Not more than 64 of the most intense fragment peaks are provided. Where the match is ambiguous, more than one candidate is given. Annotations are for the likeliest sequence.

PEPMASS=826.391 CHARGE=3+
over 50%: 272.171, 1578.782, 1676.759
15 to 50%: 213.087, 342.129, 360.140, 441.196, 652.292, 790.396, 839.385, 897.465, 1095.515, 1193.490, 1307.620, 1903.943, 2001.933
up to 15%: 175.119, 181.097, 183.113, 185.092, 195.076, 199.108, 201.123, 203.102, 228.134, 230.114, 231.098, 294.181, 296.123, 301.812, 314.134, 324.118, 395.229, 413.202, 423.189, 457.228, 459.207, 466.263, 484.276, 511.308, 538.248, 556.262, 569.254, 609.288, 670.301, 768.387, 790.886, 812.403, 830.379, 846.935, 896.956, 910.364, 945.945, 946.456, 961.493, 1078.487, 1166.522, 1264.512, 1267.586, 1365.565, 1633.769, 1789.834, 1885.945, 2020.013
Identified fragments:
- y1 +R, 175.119
- y2 +P, 272.171
- y4 +RT[+79.9663], 609.288
- y7 +EGD, 910.364
- y10 +PAD, 1193.490
- y11 +A, 1264.512
- y12 +T, 1365.565
- y15 +PTI, 1676.759
- y16 +L, 1789.834
- y17++ +T, 945.945
- b2 +ET, 231.098
- b3 +E, 360.140
- b4 +V, 459.207
- y4-H3PO4, 511.308
- y7-H3PO4, 812.403
- y10-H3PO4, 1095.515
- y12-H3PO4, 1267.586
- y15-H3PO4, 1578.782
- y15-NH3++, 830.379
- y17-H3PO4++, 896.956
- y18-NH3, 2001.933
- y19-H3PO4, 2020.013
- b2-H2O, 213.087
- b3-H2O, 342.129
- b4-H2O, 441.196
- b5-H2O, 569.254
- b6-H2O, 670.301
- a2, 203.102
- PT-H2O internal, 181.097
- PT internal, 199.108
- VQ internal, 228.134
- QT internal, 230.114
- PTITA internal, 484.276
Sequence: ETEVQTLPTITAPADEGDRT[+79.9663]PR
Certainty: high
Mods: phosphorylation on T20; Formula: C100H166N29O42P; Explained intensity: 64%; Cleavages seen: 13 of 21; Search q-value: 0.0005; Measured neutral mass: 2476.151 Da

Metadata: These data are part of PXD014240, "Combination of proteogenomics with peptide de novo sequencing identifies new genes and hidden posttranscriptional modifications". This one is from Sordaria macrospora. The sample: strain: R19027 (wild type); genotype: wild type; genome: PRJNA391581; material: mycelium; time: 7 days; medium: BMM liquid medium; method: trypsin digestion, pH 8. The proteins had been digested by trypsin.